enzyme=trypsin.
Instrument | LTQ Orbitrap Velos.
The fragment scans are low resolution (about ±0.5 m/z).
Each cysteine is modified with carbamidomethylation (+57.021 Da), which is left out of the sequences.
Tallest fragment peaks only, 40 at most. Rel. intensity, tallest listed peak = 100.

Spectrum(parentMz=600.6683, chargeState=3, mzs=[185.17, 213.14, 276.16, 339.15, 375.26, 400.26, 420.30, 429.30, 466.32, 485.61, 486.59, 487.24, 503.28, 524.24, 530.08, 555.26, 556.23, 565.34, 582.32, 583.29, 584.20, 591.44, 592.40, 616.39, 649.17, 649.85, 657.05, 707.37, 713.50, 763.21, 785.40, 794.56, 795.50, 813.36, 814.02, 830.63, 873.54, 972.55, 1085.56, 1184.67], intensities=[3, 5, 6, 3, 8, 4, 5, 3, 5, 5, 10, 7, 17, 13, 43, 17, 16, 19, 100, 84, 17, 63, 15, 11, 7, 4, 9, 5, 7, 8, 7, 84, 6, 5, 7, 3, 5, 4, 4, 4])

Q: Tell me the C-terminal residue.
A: Arginine (R).

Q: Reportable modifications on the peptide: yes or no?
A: Nope.

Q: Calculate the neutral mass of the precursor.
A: 1798.983 Da, from (m/z − 1.00728) × 3.

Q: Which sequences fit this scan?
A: LVPPSDFLTDVLQVTR
Certainty: almost certain, 99%

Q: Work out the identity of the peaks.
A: 276.16 is y2 | 375.26 is y3 | 503.28 is y4 | 616.39 is y5 | 830.63 is y7 | 794.56 is y14^2 | 213.14 is b2 | 1085.56 is b10 | 1184.67 is b11 | 713.50 is b13^2 | 763.21 is b14^2 | 785.40 is y14-18^2 | 591.44 is b6-18 | 185.17 is a2 | 592.40 is b6-18 isotope

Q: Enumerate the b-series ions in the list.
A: b2, b10, b11, b13 and b14.